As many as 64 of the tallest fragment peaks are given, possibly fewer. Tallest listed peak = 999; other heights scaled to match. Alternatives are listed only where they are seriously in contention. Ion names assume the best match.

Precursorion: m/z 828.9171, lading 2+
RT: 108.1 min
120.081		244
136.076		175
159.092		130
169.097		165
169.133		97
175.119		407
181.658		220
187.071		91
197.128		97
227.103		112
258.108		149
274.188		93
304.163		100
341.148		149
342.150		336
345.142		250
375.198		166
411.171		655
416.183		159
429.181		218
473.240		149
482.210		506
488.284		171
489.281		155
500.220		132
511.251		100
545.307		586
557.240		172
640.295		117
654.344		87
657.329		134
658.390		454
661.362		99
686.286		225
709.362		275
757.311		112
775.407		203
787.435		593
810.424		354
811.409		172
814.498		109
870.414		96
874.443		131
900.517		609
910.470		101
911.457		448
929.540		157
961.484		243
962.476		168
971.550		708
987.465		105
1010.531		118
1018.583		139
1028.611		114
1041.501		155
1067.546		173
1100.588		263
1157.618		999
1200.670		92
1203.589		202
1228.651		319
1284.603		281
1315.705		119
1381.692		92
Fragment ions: 175.119 is y1, 187.071 is GE internal, 258.108 is AGE internal, 304.163 is y2, 342.150 is b3, 345.142 is SAGE internal, 375.198 is y3, 411.171 is b4-H2O, 429.181 is b4, 482.210 is b5-H2O, 488.284 is y4, 500.220 is b5, 545.307 is y5, 557.240 is b6, 658.390 is y6, 686.286 is b7, 757.311 is b8, 787.435 is y7, 870.414 is b9, 900.517 is y8, 971.550 is y9, 1100.588 is y10, 1157.618 is y11, 1228.651 is y12, 1315.705 is y13
First choice: C(pyrocam)VVSAGEALELGLAER (0.70)

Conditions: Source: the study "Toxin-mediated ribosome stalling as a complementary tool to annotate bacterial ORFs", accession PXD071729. Sample source (organism): Mycobacterium tuberculosis H37Rv. The protease used was trypsin. Spectra were acquired on Orbitrap Eclipse.